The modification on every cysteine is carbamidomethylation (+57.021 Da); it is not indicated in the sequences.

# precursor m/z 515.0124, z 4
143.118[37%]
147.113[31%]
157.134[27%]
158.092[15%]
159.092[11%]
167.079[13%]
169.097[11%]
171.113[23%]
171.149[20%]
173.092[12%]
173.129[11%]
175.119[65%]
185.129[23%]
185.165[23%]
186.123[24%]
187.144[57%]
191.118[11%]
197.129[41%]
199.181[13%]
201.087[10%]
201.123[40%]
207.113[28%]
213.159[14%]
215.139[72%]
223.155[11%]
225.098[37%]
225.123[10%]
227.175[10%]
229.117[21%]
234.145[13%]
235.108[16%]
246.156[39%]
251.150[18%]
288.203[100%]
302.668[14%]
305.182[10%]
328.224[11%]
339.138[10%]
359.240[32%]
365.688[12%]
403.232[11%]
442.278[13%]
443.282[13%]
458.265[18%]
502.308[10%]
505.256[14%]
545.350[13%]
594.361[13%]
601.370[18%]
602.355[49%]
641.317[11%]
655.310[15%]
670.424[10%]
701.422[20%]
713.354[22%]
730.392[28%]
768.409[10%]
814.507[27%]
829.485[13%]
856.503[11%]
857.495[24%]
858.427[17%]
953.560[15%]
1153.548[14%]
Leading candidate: VEIAEAYKGSYGEDLREK [0.90]
Precursor error: +4.5 ppm; Share of listed intensity explained: 11%; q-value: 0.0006; Order not fixed by the main ion series: V1-E2, A4-Y7, G9-S10, Y11-D14, L15-E17
Fragment matches:
147.113 y1
201.123 a2
229.117 b2
505.256 y8^2+
545.350 y4
641.317 y11^2+
858.427 y15^2+
1153.548 y10

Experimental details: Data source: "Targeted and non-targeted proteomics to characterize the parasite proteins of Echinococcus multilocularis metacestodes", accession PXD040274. organism=Echinococcus multilocularis. Sample conditions: material: metacestode vesicle tissue; method: nanoLC C18, Q Exactive, data-dependent label-free. Peptides were produced with trypsin as the protease. Fragmentation mode: HCD.